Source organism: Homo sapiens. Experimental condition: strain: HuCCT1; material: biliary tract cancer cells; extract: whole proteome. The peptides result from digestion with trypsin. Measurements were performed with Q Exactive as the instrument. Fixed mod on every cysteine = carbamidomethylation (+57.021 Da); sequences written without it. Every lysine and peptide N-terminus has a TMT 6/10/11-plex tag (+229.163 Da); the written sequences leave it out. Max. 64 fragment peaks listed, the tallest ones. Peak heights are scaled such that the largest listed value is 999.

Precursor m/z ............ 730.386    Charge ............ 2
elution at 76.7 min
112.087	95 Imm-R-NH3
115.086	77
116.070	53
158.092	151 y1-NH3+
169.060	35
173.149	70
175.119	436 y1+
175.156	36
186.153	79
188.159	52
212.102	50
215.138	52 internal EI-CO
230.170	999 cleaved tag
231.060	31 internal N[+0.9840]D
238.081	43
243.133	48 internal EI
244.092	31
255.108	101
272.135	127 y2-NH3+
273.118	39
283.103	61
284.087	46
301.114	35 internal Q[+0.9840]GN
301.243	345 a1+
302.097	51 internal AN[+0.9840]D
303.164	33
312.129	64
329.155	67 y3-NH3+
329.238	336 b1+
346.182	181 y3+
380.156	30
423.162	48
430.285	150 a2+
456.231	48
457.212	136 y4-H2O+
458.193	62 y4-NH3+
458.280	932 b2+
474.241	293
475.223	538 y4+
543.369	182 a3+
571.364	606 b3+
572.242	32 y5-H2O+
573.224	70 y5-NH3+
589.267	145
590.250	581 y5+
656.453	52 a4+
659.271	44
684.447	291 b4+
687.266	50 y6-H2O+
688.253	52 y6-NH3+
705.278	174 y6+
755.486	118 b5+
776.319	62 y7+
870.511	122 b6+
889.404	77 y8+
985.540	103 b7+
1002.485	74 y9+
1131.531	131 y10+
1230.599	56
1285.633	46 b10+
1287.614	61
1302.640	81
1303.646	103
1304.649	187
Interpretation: VEIIAN[+0.9840]DQ[+0.9840]GNR (60%); else VEILAN[+0.9840]DQ[+0.9840]GNR (30%); else VEIIAN[+0.9840]DQGN[+0.9840]R (5%)
Precursor neutral mass: 1458.757 Da